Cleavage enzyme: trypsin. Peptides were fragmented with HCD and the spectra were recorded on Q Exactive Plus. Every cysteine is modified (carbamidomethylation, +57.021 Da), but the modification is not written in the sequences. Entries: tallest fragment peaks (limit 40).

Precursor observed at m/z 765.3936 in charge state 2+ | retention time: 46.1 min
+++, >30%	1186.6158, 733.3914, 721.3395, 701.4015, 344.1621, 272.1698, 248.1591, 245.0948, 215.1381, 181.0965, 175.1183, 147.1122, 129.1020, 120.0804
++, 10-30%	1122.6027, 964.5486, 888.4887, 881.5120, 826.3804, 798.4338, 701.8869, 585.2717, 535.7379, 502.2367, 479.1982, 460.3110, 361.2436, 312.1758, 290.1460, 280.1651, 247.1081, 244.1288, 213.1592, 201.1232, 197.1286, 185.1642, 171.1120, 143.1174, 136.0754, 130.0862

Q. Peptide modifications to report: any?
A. Yes, this peptide has oxidation on M1 and oxidation on M6.

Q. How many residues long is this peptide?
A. Length: 14 residues.

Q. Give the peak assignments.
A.
y1 +K: 147.1122
y2 +T: 248.1591
y3 +L: 361.2436
y4 +V: 460.3110
y8: 881.5120
y11 +SAM[Oxidation]: 1186.6158
b2 +M[Oxidation]P: 245.0948
b3 +V: 344.1621
b5 +SA: 502.2367
b9^2: 479.1982
b10^2 +L: 535.7379
b11^2 +V: 585.2717
y1-H2O: 129.1020
y1-NH3: 130.0862
y9-CH4SO: 964.5486
b2-CH4SO: 181.0965
b3-CH4SO: 280.1651
prec-CH4SO^2: 733.3914

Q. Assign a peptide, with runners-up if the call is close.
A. M[Oxidation]PVSAM[Oxidation]GHNLVLTK
Estimated probability: 0.99
Next best: none found

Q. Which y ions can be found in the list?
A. y1, y2, y3, y4, y8 and y11.